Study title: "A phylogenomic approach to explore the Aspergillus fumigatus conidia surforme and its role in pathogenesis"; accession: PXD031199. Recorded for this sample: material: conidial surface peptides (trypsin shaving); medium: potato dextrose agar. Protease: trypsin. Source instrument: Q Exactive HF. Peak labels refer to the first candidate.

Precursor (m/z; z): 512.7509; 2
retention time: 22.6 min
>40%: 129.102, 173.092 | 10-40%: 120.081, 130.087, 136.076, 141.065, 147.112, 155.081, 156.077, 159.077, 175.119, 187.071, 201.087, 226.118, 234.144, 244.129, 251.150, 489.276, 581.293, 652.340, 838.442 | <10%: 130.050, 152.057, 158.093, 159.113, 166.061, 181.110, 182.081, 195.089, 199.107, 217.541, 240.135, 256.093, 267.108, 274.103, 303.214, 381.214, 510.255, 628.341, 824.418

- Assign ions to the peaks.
  129.102 y1-H2O, 173.092 a2, 130.087 y1-NH3, 147.112 y1, 581.293 y5, 120.081 immonium F, 201.087 b2, 234.144 y2, 824.418 y7, 510.255 y4, 381.214 y3

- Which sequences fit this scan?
  AEDKAEFSK
How sure: 0.99

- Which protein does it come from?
  60S ribosomal protein L8 (ALT_0197, A0AAN5YHP8, Aspergillus lentulus), residues 209 to 217 (other genes whose proteins hold it: 2).